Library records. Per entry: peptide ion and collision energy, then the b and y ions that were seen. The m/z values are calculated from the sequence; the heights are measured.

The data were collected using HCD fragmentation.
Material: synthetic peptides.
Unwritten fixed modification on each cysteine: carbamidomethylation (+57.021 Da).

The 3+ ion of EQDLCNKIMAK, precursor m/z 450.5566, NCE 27
m/z 147.1128 (I=180) <y1+>
m/z 218.1499 (I=176) <y2+>
m/z 258.1085 (I=29) <b2+>
m/z 295.6884 (I=35) <y5++>
m/z 349.1904 (I=260) <y3+>
m/z 352.7098 (I=139) <y6++>
m/z 432.7251 (I=916) <y7++>
m/z 462.2745 (I=168) <y4+>
m/z 489.2672 (I=410) <y8++>
m/z 546.7806 (I=999) <y9++>
m/z 590.3694 (I=51) <y5+>
m/z 610.8099 (I=42) <y10++>
m/z 704.4124 (I=108) <y6+>
m/z 864.4430 (I=117) <y7+>

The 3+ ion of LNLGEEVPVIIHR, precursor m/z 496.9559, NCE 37
m/z 156.5926 (I=6) <y2++>
m/z 175.1190 (I=171) <y1+>
m/z 213.1346 (I=9) <y3++>
m/z 228.1343 (I=391) <b2+>
m/z 269.6766 (I=13) <y4++>
m/z 312.1779 (I=115) <y2+>
m/z 319.2108 (I=8) <y5++>
m/z 341.2183 (I=26) <b3+>
m/z 367.7372 (I=217) <y6++>
m/z 398.2398 (I=6) <b4+>
m/z 417.2714 (I=9) <y7++>
m/z 425.2619 (I=233) <y3+>
m/z 527.2824 (I=13) <b5+>
m/z 538.3460 (I=440) <y4+>
m/z 637.4144 (I=176) <y5+>
m/z 656.3250 (I=27) <b6+>
m/z 734.4672 (I=999) <y6+>
m/z 755.3934 (I=15) <b7+>
m/z 833.5356 (I=64) <y7+>
m/z 852.4462 (I=1) <b8+>
m/z 962.5782 (I=45) <y8+>
m/z 1091.6207 (I=9) <y9+>
m/z 1148.6422 (I=46) <y10+>

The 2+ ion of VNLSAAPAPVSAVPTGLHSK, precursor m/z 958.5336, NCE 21
m/z 214.1186 (I=55) <b2+>
m/z 234.1448 (I=16) <y2+>
m/z 327.2027 (I=39) <b3+>
m/z 371.2037 (I=52) <y3+>
m/z 414.2347 (I=23) <b4+>
m/z 485.2718 (I=70) <b5+>
m/z 541.3093 (I=13) <y5+>
m/z 556.3090 (I=385) <b6+>
m/z 596.8379 (I=40) <y12++>
m/z 653.3617 (I=19) <b7+>
m/z 680.8828 (I=172) <y14++>
m/z 716.4014 (I=155) <y15++>
m/z 724.3988 (I=114) <b8+>
m/z 739.4097 (I=308) <y7+>
m/z 751.9199 (I=48) <y16++>
m/z 795.4359 (I=62) <y17++>
m/z 838.4781 (I=34) <y8+>
m/z 851.9780 (I=58) <y18++>
m/z 885.4809 (I=13) <b19++>
m/z 909.5153 (I=26) <y9+>
m/z 920.5200 (I=36) <b10+>
m/z 996.5472 (I=83) <y10+>
m/z 1078.5891 (I=23) <b12+>
m/z 1177.6576 (I=100) <b13+>
m/z 1192.6685 (I=230) <y12+>
m/z 1263.7056 (I=32) <y13+>
m/z 1360.7583 (I=999) <y14+>
m/z 1431.7954 (I=129) <y15+>
m/z 1502.8325 (I=43) <y16+>
m/z 1545.8635 (I=18) <b17+>
m/z 1589.8646 (I=19) <y17+>
m/z 1682.9225 (I=11) <b18+>

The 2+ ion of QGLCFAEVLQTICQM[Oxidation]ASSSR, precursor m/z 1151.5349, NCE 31
m/z 175.1190 (I=262) <y1+>
m/z 186.0873 (I=144) <b2+>
m/z 262.1510 (I=237) <y2+>
m/z 299.1714 (I=638) <b3+>
m/z 349.1830 (I=327) <y3+>
m/z 436.2150 (I=408) <y4+>
m/z 459.2020 (I=188) <b4+>
m/z 507.2521 (I=415) <y5+>
m/z 606.2704 (I=142) <b5+>
m/z 654.2875 (I=313) <y6+>
m/z 677.3076 (I=79) <b6+>
m/z 782.3461 (I=220) <y7+>
m/z 806.3502 (I=291) <b7+>
m/z 905.4186 (I=294) <b8+>
m/z 942.3768 (I=999) <y8+>
m/z 1018.5026 (I=182) <b9+>
m/z 1055.4608 (I=432) <y9+>
m/z 1146.5612 (I=56) <b10+>
m/z 1156.5085 (I=884) <y10+>
m/z 1284.5671 (I=761) <y11+>
m/z 1397.6511 (I=737) <y12+>
m/z 1496.7196 (I=278) <y13+>
m/z 1625.7622 (I=153) <y14+>
m/z 1696.7993 (I=132) <y15+>

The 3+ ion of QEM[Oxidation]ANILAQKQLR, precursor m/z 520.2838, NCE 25
m/z 175.1190 (I=48) <y1+>
m/z 258.1085 (I=77) <b2+>
m/z 272.6819 (I=38) <y4++>
m/z 288.2030 (I=28) <y2+>
m/z 336.7112 (I=38) <y5++>
m/z 372.2298 (I=248) <y6++>
m/z 416.2616 (I=93) <y3+>
m/z 428.7718 (I=373) <y7++>
m/z 485.3138 (I=300) <y8++>
m/z 542.3353 (I=596) <y9++>
m/z 544.3566 (I=97) <y4+>
m/z 577.8538 (I=999) <y10++>
m/z 590.2239 (I=15) <b5+>
m/z 651.3715 (I=444) <y11++>
m/z 672.4152 (I=141) <y5+>
m/z 703.3079 (I=61) <b6+>
m/z 715.8928 (I=109) <y12++>
m/z 743.4523 (I=261) <y6+>
m/z 816.3920 (I=12) <b7+>
m/z 856.5363 (I=83) <y7+>

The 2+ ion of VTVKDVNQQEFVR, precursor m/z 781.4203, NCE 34
m/z 175.1190 (I=221) <y1+>
m/z 201.1234 (I=336) <b2+>
m/z 274.1874 (I=58) <y2+>
m/z 300.1918 (I=9) <b3+>
m/z 421.2558 (I=165) <y3+>
m/z 428.2867 (I=24) <b4+>
m/z 442.7455 (I=5) <b8++>
m/z 506.7747 (I=6) <b9++>
m/z 543.3137 (I=188) <b5+>
m/z 550.2984 (I=98) <y4+>
m/z 571.2960 (I=11) <b10++>
m/z 631.8280 (I=619) <y10++>
m/z 642.3821 (I=56) <b6+>
m/z 678.3569 (I=175) <y5+>
m/z 681.3622 (I=204) <y11++>
m/z 731.8860 (I=136) <y12++>
m/z 756.4250 (I=18) <b7+>
m/z 806.4155 (I=165) <y6+>
m/z 884.4836 (I=11) <b8+>
m/z 920.4584 (I=522) <y7+>
m/z 1012.5422 (I=6) <b9+>
m/z 1019.5269 (I=434) <y8+>
m/z 1134.5538 (I=999) <y9+>
m/z 1141.5848 (I=7) <b10+>
m/z 1262.6488 (I=404) <y10+>
m/z 1288.6532 (I=4) <b11+>
m/z 1361.7172 (I=131) <y11+>
m/z 1462.7649 (I=14) <y12+>

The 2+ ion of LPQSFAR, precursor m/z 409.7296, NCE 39
m/z 175.1190 (I=999) <y1+>
m/z 211.1441 (I=146) <b2+>
m/z 353.1876 (I=138) <y6++>
m/z 480.2565 (I=682) <y4+>
m/z 608.3151 (I=690) <y5+>
m/z 705.3679 (I=155) <y6+>